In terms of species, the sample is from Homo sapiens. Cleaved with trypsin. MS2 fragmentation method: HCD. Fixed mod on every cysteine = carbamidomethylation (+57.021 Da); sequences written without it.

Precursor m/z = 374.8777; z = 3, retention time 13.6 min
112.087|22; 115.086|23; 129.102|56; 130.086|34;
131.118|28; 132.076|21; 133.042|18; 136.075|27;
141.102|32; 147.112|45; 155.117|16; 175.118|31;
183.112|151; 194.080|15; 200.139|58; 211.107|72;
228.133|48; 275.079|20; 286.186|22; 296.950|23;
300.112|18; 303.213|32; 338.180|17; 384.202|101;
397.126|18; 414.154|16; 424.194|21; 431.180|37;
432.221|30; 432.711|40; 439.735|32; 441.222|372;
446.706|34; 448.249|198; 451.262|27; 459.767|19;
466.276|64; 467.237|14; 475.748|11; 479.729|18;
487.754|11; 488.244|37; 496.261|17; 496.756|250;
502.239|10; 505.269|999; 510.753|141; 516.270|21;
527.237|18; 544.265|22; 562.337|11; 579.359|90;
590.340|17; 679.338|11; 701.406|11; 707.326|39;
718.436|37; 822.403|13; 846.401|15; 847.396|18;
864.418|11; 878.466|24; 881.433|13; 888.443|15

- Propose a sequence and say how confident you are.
  LNCRLYRK
ID confidence: 99%

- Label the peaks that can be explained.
  112.09 (Imm-R-NH3); 129.10 (y1-H2O); 130.09 (y1-NH3); 133.04 (Imm-C(cam)); 136.08 (Imm-Y); 147.11 (y1); 200.14 (a2); 211.11 (b2-NH3); 228.13 (b2); 275.08 (internal NC); 286.19 (y2-NH3); 303.21 (y2); 431.18 (internal NCR); 439.74 (y6-NH3(2+)); 448.25 (y6(2+)); 466.28 (y3); 496.76 (y7-NH3(2+)); 505.27 (y7(2+)); 516.27 (a4); 527.24 (b4-NH3); 544.27 (b4); 562.34 (y4-NH3); 579.36 (y4); 718.44 (y5-NH3); 878.47 (y6-NH3)

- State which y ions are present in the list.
  y1, y2, y3, y4, y6 and y7.